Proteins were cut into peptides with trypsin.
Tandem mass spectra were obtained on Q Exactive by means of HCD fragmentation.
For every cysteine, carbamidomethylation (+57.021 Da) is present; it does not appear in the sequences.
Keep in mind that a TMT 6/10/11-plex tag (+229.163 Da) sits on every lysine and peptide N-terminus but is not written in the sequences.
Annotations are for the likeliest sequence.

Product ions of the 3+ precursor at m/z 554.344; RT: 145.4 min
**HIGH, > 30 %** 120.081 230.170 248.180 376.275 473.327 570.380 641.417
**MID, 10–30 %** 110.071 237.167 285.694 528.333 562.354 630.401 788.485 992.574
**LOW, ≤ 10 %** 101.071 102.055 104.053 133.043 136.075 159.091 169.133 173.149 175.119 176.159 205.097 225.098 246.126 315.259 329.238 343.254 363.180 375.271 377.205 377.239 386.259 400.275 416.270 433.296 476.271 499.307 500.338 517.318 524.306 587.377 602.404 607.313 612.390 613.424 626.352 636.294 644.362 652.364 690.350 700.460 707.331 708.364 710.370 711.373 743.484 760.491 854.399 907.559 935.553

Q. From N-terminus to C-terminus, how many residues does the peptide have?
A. 11 residues long.

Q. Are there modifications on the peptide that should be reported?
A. No reportable modification.

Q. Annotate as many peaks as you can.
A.
mz,ion
376.275,y1
473.327,y2
237.167,y2^2+
570.380,y3
285.694,y3^2+
343.254,b1
400.275,b2
528.333,b3
641.417,b4
788.485,b5
935.553,b6
992.574,b7
315.259,a1
500.338,a3
613.424,a4
760.491,a5
907.559,a6
205.097,internal FG
101.071,immonium Q
120.081,immonium F
230.170,tag ion

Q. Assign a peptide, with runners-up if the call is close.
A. IGQLFFGVPPK
Confidence: 99%

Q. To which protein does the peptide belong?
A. Golgi to ER traffic protein 4 homolog (Get4, Q9D1H7), residues 279 to 289.

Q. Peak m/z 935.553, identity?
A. m/z 935.553 corresponds to b6, i.e. the first 6 residues (IGQLFF), charge 1+.

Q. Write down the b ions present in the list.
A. b1, b2, b3, b4, b5, b6 and b7.

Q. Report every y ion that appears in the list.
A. y1, y2 and y3.